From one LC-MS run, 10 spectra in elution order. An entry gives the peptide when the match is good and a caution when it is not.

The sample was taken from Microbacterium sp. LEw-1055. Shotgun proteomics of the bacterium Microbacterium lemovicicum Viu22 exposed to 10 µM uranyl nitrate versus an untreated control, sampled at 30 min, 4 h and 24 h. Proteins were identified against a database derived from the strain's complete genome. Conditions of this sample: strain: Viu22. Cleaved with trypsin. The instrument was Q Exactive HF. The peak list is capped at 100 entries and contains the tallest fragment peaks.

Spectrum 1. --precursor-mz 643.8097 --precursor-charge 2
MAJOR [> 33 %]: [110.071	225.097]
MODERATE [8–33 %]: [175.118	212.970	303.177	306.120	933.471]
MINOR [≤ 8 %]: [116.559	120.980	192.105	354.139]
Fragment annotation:
110.071: imm H
225.097: b2
303.177: y3
933.471: y9
175.118: y1
354.139: b3
Possible identities:
1) HSEPIAAYDAGR [high, 90%]
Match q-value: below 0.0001
Measured neutral mass: 1285.605 Da

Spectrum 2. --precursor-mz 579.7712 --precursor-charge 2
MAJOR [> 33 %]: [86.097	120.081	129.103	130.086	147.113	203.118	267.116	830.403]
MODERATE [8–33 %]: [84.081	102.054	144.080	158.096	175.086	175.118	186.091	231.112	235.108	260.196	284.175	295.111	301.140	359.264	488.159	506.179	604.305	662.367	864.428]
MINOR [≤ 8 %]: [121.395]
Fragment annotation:
267.116: a2
147.113: y1
129.103: y1-H2O
120.081: imm F
86.097: imm L/I
130.086: y1-NH3
84.081: imm K-NH3
260.196: y2
295.111: b2
864.428: y8
359.264: y3
231.112: b2-CH4SO
662.367: y6
102.054: imm E
235.108: internal-FS
Possible identities:
1) M(ox)FSDSSEVLK [very high, 99%]
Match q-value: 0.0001
Measured neutral mass: 1157.528 Da

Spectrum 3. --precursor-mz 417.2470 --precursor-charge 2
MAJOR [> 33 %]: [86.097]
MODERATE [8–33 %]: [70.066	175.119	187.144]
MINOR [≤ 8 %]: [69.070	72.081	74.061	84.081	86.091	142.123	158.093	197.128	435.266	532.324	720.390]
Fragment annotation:
86.097: imm L/I
70.066: imm P
175.119: y1
187.144: a2
197.128: b2-H2O
532.324: y4
158.093: y1-NH3
74.061: imm T
435.266: y3
720.390: y6
Possible identities:
1) ITSPLFR [very high, 98%]
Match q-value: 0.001
Measured neutral mass: 832.479 Da

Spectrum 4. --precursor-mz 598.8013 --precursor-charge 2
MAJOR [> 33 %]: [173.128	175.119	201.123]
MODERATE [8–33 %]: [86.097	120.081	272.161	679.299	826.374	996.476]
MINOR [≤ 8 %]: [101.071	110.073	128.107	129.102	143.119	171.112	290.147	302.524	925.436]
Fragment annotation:
173.128: a2
201.123: b2
175.119: y1
272.161: b3
679.299: y5
826.374: y6
120.081: imm F
996.476: y8
143.119: internal-VA-CO
171.112: internal-VA
925.436: y7
290.147: y2
Possible identities:
1) TVAVFPYEDR [very high, 99%]
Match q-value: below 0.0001
Measured neutral mass: 1195.588 Da

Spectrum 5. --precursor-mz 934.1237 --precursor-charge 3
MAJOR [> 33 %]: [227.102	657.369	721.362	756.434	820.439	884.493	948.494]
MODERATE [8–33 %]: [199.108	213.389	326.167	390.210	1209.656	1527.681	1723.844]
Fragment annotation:
721.362: y6
227.102: internal-PE
657.369: y6-CH4SO
948.494: y8
884.493: y8-CH4SO
820.439: y7
756.434: y7-CH4SO
390.210: y3
199.108: internal-PE-CO
1209.656: y11-CH4SO
1527.681: b15
Possible identities:
1) AIIDQYATHPGDTGSPEVQVAM(ox)LSQR [low, 60%]
Measured neutral mass: 2799.349 Da

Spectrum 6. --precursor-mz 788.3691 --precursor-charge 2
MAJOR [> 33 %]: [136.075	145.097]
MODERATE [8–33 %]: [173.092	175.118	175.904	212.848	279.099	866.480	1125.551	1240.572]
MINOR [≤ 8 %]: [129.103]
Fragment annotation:
136.075: imm Y
145.097: a2
1125.551: y11
1240.572: y12
173.092: b2
175.118: y1
279.099: internal-YD
Possible identities:
1) TAYDGSDSSVFSLAR [high, 90%]
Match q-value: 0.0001
Measured neutral mass: 1574.724 Da

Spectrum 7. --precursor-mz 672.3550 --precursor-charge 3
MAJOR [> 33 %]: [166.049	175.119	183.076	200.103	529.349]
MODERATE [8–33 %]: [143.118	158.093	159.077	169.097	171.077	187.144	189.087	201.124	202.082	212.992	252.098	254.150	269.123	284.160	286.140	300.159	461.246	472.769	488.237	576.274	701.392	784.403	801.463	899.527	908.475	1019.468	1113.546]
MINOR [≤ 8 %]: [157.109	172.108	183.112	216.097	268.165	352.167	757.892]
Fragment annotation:
200.103: b2
183.076: b2-NH3
175.119: y1
529.349: y5
908.475: y18^2
1113.546: y11-NH3
158.093: y1-NH3
701.392: y7
189.087: internal-ST
269.123: b3-H2O
286.140: internal-ADV
472.769: y9^2
171.077: internal-ST-H2O
216.097: internal-QS
757.892: y15^2
157.109: y1-H2O
172.108: a2
Possible identities:
1) AQSTLADVVADSRGDLVAAR [high, 90%]
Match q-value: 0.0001
Measured neutral mass: 2014.043 Da

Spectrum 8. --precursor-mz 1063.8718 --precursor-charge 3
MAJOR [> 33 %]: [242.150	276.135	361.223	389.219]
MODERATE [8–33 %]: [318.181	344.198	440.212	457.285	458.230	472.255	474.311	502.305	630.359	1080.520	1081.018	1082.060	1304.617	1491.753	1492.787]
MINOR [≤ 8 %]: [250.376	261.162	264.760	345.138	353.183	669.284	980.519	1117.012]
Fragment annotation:
361.223: a4
242.150: b3
389.219: b4
276.135: internal-AGF
474.311: a5
1081.018: y20^2 iso1
318.181: internal-GFL
502.305: b5
1080.520: y20^2
1491.753: y13
630.359: b6
1304.617: y11-NH3
345.138: internal-QSE
Possible identities:
1) LAGFLQSELAPAAGQEDAVGRENYALQSQR [low, 60%]
Measured neutral mass: 3188.594 Da

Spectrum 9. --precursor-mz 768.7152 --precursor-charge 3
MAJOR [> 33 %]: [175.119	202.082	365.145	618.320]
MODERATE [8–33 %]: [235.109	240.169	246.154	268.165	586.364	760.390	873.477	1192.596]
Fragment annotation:
202.082: b2
365.145: b3
175.119: y1
268.165: internal-AVP
1192.596: y10
235.109: internal-YA
586.364: y5
246.154: y2
Possible identities:
1) SNYAVPGLYFYDNDVVQIAR [high, 90%]
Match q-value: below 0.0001
Measured neutral mass: 2303.124 Da

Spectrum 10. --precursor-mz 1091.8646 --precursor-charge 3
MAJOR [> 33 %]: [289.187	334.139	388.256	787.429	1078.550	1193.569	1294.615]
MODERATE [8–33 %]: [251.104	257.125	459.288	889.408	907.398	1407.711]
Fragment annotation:
787.429: y9
289.187: y3
1294.615: y13
334.139: b3-H2O
1193.569: y12
388.256: y4
1078.550: y11
459.288: y5
1407.711: y14
907.398: b8
257.125: internal-QQ
889.408: b8-H2O
251.104: b2
Possible identities:
1) YSTIADQQLTQGC(cam)GVMLLTDYQGAAEAVAAK [high, 90%]
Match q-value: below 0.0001
Measured neutral mass: 3272.572 Da